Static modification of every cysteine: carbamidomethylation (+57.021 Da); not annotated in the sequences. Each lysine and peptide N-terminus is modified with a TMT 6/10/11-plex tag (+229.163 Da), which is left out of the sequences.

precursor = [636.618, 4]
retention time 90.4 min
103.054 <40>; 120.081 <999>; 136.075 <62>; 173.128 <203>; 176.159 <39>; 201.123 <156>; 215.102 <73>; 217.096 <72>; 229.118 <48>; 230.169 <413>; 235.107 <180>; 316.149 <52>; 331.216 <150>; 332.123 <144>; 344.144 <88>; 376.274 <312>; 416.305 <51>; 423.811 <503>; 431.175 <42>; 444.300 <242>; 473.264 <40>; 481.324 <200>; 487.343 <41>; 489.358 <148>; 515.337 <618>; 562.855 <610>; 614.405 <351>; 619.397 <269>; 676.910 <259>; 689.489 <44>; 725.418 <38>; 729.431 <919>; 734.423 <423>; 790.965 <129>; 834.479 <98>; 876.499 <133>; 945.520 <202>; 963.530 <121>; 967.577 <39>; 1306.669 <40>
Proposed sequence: TIAVDFSLDDIYDKIK (secure, 99%)
Precursor neutral mass: 2542.443 Da
Fragment ions:
103.054 <40> = none; 120.081 <999> = Imm-F; 136.075 <62> = Imm-Y; 173.128 <203> = internal SL-CO; 176.159 <39> = none; 201.123 <156> = internal SL; 215.102 <73> = internal VD; 217.096 <72> = internal FS-H2O; 229.118 <48> = internal LD; 230.169 <413> = tag ion; 235.107 <180> = internal FS; 316.149 <52> = internal SLD; 331.216 <150> = b1+; 332.123 <144> = none; 344.144 <88> = internal LDD; 376.274 <312> = y1+; 416.305 <51> = a2+; 423.811 <503> = y3++; 431.175 <42> = internal SLDD; 444.300 <242> = b2+; 473.264 <40> = none; 481.324 <200> = y4++; 487.343 <41> = a3+; 489.358 <148> = y2+; 515.337 <618> = b3+; 562.855 <610> = y5++; 614.405 <351> = b4+; 619.397 <269> = y6++; 676.910 <259> = y7++; 689.489 <44> = none; 725.418 <38> = y8-H2O++; 729.431 <919> = b5+; 734.423 <423> = y8++; 790.965 <129> = y9++; 834.479 <98> = y10++; 876.499 <133> = b6+; 945.520 <202> = b7-H2O+; 963.530 <121> = b7+; 967.577 <39> = none; 1306.669 <40> = b10+

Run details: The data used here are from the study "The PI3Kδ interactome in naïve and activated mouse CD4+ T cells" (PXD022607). The sample was sourced from Mus musculus. Sample details: material: CD4+ T cell blasts; extract: streptavidin affinity purification; mixed: p110δ-AviTag vs control pull-down, unstimulated vs TCR-stimulated. Protein cleavage by trypsin. Which instrument and fragmentation? Q Exactive Plus and HCD.